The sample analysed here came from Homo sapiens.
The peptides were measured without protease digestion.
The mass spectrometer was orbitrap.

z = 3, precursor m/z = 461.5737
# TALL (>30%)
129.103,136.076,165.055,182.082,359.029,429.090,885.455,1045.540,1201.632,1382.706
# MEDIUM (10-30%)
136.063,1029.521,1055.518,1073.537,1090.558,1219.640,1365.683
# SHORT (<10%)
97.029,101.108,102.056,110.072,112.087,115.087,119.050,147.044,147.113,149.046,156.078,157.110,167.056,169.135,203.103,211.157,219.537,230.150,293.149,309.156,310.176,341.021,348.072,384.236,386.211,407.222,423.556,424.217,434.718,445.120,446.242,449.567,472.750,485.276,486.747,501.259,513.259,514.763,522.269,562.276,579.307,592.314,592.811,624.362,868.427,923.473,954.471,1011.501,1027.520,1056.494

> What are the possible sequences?
RVQTREDSTKY
Confidence: 0.99
Alternatives: none

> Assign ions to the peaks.
101.108 = immonium K | 102.056 = immonium E | 112.087 = immonium R-NH3 | 136.076 = immonium Y | 182.082 = y1 | 293.149 = y2-NH3 | 310.176 = y2 | 384.236 = b3 | 434.718 = b7-NH3²⁺ | 486.747 = b8²⁺ | 592.314 = b10-H2O²⁺ | 592.811 = b10-NH3²⁺ | 624.362 = b5-NH3 | 868.427 = b7-NH3 | 885.455 = b7 | 954.471 = b8-H2O | 1045.540 = a9 | 1055.518 = b9-H2O | 1073.537 = b9 | 1201.632 = b10 | 1382.706 = precursor

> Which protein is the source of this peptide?
Protocadherin gamma-C3 (PCDHGC3, Q9UN70), residues 183 to 193.

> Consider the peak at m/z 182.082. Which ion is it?
The peak at m/z 182.082 comes from y1, that is, the last residue (Y), charge 1+.